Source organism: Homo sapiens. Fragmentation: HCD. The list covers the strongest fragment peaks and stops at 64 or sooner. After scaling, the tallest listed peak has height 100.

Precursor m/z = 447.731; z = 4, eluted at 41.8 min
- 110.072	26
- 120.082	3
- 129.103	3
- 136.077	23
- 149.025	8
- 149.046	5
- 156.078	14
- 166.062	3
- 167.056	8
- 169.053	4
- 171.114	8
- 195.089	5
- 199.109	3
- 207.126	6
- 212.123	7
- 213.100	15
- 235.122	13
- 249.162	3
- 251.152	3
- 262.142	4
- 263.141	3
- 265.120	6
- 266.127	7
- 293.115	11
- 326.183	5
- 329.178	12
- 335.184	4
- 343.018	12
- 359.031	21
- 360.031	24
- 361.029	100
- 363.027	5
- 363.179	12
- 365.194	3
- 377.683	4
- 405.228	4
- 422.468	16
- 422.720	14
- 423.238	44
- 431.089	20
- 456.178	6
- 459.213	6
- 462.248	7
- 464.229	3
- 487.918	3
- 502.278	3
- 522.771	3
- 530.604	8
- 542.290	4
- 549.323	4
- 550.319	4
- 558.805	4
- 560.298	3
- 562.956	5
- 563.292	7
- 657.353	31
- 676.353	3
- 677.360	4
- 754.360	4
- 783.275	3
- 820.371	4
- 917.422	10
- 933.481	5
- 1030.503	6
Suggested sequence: TPAGHVYEYIPHPLGH
Chance of being right: 99%
Modifications: none | Calculated monoisotopic mass: 1786.8791 Da | Cleavages seen: 10 of 15 | Source protein: SLIT and NTRK-like protein 5 (SLITRK5, O94991) | Location: 743-758 | Species: Homo sapiens | Observed mass: 1786.895 Da
Interpreted peaks:
110.072 imm(H)
136.077 imm(Y)
156.078 y1
171.114 a2
195.089 y2-H2O
199.109 b2
212.123 y4^2
213.100 y2
266.127 int(AGH)
326.183 y3
329.178 y6^2
363.179 int(PAGH)
365.194 int(AGHV)
405.228 y4-H2O
422.468 y15^4
422.720 y15^4 isotope
423.238 y4
456.178 int(YEY)
462.248 int(PAGHV)
464.229 b5
487.918 y12^3
502.278 int(PHPLG)
522.771 y9-H2O^2
530.604 y14^3
560.298 y5
562.956 y15^3
563.292 y15^3 isotope
657.353 y6